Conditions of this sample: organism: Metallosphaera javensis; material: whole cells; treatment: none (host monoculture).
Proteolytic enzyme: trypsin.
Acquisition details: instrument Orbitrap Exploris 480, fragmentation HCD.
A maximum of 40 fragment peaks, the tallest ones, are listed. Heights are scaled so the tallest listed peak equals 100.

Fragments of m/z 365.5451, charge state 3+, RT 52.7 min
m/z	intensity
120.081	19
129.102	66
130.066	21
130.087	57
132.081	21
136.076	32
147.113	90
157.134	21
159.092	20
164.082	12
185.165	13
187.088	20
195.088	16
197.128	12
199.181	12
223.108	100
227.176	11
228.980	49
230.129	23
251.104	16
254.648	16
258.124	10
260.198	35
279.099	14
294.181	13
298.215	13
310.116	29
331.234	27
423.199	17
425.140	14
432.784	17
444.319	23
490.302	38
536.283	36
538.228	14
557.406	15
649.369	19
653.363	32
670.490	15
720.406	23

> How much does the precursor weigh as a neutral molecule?
M = (m/z − 1.00728) × 3 = 1093.613 Da.

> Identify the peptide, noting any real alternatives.
- DN(deam)GHLLLAIK | near certain, 98%

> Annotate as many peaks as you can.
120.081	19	unassigned
129.102	66	y1-H2O
130.066	21	unassigned
130.087	57	y1-NH3
132.081	21	unassigned
136.076	32	unassigned
147.113	90	y1
157.134	21	unassigned
159.092	20	unassigned
164.082	12	unassigned
185.165	13	unassigned
187.088	20	unassigned
195.088	16	unassigned
197.128	12	unassigned
199.181	12	unassigned
223.108	100	unassigned
227.176	11	unassigned
228.980	49	unassigned
230.129	23	unassigned
251.104	16	unassigned
254.648	16	unassigned
258.124	10	unassigned
260.198	35	y2
279.099	14	unassigned
294.181	13	unassigned
298.215	13	int LLA
310.116	29	int N(deam)GH
331.234	27	y3
423.199	17	int N(deam)GHL
425.140	14	b4
432.784	17	y8^2+
444.319	23	y4
490.302	38	y9^2+
536.283	36	unassigned
538.228	14	b5
557.406	15	y5
649.369	19	unassigned
653.363	32	unassigned
670.490	15	y6
720.406	23	unassigned

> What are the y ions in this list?
y1, y2, y3, y4, y5, y6, y8 and y9.

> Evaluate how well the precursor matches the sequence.
The theoretical value, m/z 365.5450, yields a relative error of +0.3 ppm.

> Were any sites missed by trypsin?
Zero missed sites.

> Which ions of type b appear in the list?
b4 and b5.